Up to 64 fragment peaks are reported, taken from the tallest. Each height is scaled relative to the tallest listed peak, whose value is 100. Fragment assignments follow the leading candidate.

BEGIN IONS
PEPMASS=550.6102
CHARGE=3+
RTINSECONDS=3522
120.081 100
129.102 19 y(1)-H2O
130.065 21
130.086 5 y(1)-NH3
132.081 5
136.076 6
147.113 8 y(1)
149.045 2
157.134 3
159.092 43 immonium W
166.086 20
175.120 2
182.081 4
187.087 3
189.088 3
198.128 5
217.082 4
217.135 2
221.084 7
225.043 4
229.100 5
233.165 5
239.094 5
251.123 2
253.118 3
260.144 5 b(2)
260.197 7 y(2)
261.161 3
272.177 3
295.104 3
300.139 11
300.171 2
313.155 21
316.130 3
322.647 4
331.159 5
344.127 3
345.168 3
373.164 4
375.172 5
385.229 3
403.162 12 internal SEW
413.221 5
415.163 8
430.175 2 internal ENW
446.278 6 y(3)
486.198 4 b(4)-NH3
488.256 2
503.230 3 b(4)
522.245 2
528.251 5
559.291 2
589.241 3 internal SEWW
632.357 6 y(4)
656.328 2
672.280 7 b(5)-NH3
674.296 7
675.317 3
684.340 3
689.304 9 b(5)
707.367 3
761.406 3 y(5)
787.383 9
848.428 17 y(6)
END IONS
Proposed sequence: KMENWLSEWWLK (confidence 0.99)
PTMs: none | Monoisotopic mass: 1648.8072 Da | Explained intensity: 32% | Bond coverage: 9 of 11 | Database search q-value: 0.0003 | Protein match: Carnitine O-acetyltransferase (Crat, P47934) | Protein's organism: Mus musculus | Neutral mass: 1648.809 Da | Residues the ladder does not order: K1-M2, E3-N4

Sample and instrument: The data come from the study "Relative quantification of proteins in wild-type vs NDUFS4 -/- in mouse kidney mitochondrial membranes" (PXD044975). In terms of species, the sample is from Mus musculus. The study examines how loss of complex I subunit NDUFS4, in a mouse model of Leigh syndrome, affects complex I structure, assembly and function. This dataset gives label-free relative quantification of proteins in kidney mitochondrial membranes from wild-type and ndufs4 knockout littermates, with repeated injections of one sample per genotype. Sample details: material: kidney mitochondrial membranes; genotype: wild type; health: healthy; time: age 4-5 weeks. Protein digestion was performed with trypsin. Instrument used: Q Exactive HF. Fragmentation used: HCD.